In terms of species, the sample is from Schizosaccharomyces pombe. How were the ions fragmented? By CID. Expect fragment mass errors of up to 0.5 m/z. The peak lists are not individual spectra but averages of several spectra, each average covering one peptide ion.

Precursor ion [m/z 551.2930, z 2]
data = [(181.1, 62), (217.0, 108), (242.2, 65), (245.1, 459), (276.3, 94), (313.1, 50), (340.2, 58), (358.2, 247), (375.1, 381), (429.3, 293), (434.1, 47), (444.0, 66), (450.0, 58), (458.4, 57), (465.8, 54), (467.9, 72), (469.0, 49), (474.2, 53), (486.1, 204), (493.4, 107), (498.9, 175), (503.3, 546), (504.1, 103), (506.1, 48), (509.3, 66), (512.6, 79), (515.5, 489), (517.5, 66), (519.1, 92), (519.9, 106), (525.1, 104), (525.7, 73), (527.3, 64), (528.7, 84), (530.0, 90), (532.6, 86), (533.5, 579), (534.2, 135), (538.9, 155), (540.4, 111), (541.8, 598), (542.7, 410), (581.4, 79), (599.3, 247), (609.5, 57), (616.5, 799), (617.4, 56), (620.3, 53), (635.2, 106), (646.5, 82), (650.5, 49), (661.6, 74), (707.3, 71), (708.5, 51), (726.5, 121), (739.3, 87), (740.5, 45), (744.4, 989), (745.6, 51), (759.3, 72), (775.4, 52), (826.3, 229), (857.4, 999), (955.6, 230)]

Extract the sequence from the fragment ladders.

Precursor m/z 551.2930 at 2+ works out to 1100.571 Da neutral mass.

y series, reading in from the C-terminus, initial value water plus a proton (19.018):
y2 276.3: +257.3 = tentatively A + W, or E + K/Q, or R + T, order unknown
y3 375.1: +98.8 = V
y4 503.3: +128.2 = K/Q
y5 616.5: +113.2 = L/I
y6 744.4: +127.9 = K/Q
y7 857.4: +113.0 = L/I
Delta mass, final y ion to intact peptide (MH+): 244.2 = tentatively D + E, or F + P, or L/I + M, or M(+15.99) + P, order unknown

In the b series, reading runs from the N-terminus and begins at a proton (1.007):
b2 245.1: +244.1 = tentatively D + E, or F + P, or L/I + M, or M(+15.99) + P, order unknown
b3 358.2: +113.1 = L/I
b4 486.1: +127.9 = K/Q
b5 599.3: +113.2 = L/I
b7 826.3: +227.0 = tentatively A + R, or K/Q + V, or L/I + N, order unknown
b8 955.6: +129.3 = E
What is left from the last b ion to MH+ less water: 128.0 = K/Q

So far the sequence reads <244.1>L(K/Q)L(K/Q)VE(K/Q), with masses in place of the unread parts. Any L could be I.

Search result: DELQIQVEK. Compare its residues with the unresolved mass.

DE accounts for the 244.1 gap (calc. 244.070).
Whole peptide: calculated 1100.571 Da, measured 1100.571.

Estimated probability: 99%
What each peak is:
857.4: y7+
744.4: y6+
616.5: y5+
541.8: precursor-H2O++
503.3: y4+
245.1: b2+
375.1: y3+
429.3: y7++
599.3: b5+
358.2: b3+
955.6: b8+
826.3: b7+
486.1: b4+
726.5: y6-H2O+
217.0: a2+
504.1: y4+ iso1
276.3: y2+
581.4: b5-H2O+
340.2: b3-H2O+
617.4: y5+ iso1
745.6: y6+ iso1